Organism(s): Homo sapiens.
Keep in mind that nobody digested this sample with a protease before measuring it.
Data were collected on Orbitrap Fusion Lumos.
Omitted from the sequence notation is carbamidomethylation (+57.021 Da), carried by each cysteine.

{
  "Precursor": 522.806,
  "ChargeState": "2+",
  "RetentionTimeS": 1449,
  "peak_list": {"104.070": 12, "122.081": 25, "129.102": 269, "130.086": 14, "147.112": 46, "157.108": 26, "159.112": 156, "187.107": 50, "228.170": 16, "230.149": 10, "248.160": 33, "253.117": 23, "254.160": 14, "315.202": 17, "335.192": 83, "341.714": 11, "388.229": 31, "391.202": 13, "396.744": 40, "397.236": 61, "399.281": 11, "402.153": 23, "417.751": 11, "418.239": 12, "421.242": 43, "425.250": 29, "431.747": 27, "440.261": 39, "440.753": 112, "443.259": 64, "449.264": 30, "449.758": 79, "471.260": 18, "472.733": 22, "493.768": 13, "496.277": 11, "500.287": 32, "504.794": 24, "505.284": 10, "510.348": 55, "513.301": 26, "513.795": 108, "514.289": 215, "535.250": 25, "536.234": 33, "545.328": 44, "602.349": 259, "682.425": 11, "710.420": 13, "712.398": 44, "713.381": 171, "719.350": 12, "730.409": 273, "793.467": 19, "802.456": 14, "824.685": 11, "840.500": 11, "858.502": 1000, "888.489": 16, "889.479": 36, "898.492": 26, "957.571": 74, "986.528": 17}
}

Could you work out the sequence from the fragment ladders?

Neutral mass 1043.597 Da (precursor m/z 522.806, 2+).

y series, C-terminal end first, starting from the mass of water plus a proton (19.018):
y1 147.112: +128.094 = K
y2 248.160: +101.048 = T
y3 335.192: +87.032 = S
y5 545.328: +210.136 = perhaps L/I + P (order unknown)
y6 602.349: +57.021 = G
y7 730.409: +128.060 = Q
y8 858.502: +128.093 = K
y9 957.571: +99.069 = V
The whole peptide (MH+) lies 87.03 above the last y ion, matching S

In the b series, reading runs from the N-terminus and begins at a proton (1.007):
b2 187.107: +186.100 = perhaps S + V (order unknown)
b3 315.202: +128.095 = K
b4 443.259: +128.057 = Q
b ion 710.420: +267.161 = a stretch that the mass alone does not identify
b ion 898.492: +188.072 = perhaps G + M, or S + T (order unknown)
MH+ - H2O - last b ion: 128.10 = K

What the steps support is SVKQG{210.136}STK; they leave the rest open.

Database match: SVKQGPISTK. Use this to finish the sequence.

210.136 Da is PI, whose residues add up to 210.137.
Total: 1043.598 Da calculated, 1043.597 Da from the precursor.

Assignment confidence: 0.99
Peak assignments:
147.112  y1
248.160  y2
335.192  y3
545.328  y5
602.349  y6
730.409  y7
858.502  y8
957.571  y9
187.107  b2
315.202  b3
443.259  b4
710.420  b7
898.492  b9
129.102  y1-18
130.086  y1-17
230.149  y2-18
712.398  y7-18
713.381  y7-17
840.500  y8-18
421.242  y8-17^2+
425.250  b4-18
159.112  a2
682.425  a7
513.795  precursor-18^2+
514.289  precursor-17^2+
228.170  internal VK